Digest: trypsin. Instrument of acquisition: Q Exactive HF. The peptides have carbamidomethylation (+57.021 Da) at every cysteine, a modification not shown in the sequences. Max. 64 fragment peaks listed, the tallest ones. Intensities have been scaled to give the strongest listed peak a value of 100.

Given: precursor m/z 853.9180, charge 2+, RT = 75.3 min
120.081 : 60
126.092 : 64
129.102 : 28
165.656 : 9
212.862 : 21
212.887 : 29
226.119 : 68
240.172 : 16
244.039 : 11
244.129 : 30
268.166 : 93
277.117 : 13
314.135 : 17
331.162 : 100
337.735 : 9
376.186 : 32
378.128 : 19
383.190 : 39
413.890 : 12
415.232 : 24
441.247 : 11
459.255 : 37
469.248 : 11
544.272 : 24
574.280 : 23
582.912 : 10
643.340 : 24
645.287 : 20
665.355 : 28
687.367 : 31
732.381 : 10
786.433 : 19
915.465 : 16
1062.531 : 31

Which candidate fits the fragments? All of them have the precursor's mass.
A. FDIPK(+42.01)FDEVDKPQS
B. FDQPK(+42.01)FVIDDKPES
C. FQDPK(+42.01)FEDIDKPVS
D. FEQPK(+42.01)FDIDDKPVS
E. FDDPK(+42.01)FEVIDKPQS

The answer is E. How many b and y ions does each candidate match? 5 for A, 0 for B, 0 for C, 1 for D and 10 for E.

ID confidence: near certain, 99%
Interpreted peaks: 331.162 is y(3), 268.166 is PK(+42.01) internal, 226.119 is PQ internal, 126.092 is Imm-K(ac)-NH3, 120.081 is Imm-F, 383.190 is DPK(+42.01) internal, 459.255 is y(4), 376.186 is FEV internal, 687.367 is y(6), 1062.531 is y(9), 244.129 is DK internal, 665.355 is y(11)^2, 643.340 is PK(+42.01)FEV internal, 415.232 is PK(+42.01)F internal, 544.272 is PK(+42.01)FE internal, 574.280 is y(5), 645.287 is b(5), 378.128 is b(3), 786.433 is y(7), 314.135 is y(3)-NH3, 915.465 is y(8), 240.172 is PK(+42.01)-CO internal, 277.117 is FE internal, 441.247 is y(4)-H2O